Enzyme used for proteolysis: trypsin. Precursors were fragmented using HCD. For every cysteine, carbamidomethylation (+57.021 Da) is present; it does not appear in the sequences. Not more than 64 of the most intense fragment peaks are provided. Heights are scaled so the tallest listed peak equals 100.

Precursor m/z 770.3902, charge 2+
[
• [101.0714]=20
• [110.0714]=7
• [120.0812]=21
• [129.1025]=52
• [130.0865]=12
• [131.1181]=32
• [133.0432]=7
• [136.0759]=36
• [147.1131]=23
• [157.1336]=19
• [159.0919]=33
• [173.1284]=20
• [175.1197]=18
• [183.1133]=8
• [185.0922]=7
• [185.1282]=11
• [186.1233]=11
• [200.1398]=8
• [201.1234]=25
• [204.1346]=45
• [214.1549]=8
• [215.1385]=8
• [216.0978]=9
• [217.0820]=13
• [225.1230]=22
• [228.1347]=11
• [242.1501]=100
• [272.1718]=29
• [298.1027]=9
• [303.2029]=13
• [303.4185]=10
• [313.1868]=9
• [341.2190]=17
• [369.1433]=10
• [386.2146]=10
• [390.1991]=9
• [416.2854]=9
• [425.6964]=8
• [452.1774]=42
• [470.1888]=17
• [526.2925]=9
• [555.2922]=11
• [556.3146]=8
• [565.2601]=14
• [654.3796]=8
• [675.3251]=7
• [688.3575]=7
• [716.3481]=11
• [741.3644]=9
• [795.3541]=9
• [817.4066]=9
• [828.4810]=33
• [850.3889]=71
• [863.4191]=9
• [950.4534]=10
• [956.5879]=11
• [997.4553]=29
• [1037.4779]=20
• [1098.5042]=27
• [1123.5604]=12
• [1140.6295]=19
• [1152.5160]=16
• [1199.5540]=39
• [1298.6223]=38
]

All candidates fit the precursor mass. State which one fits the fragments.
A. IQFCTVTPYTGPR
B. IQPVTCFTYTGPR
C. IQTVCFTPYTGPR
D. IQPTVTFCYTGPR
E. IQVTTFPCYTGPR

Result: E, IQVTTFPCYTGPR.

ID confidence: 99%
Peak assignments:
* 242.15 = b2
* 850.39 = y7
* 1199.55 = y10
* 1298.62 = y11
* 136.08 = immonium Y
* 272.17 = y2
* 997.46 = y8
* 1098.50 = y9
* 225.12 = b2-NH3
* 120.08 = immonium F
* 101.07 = immonium Q
* 175.12 = y1
* 341.22 = b3
* 526.29 = b5-NH3
* 425.70 = y7²⁺
* 214.15 = a2
* 133.04 = immonium C(cam)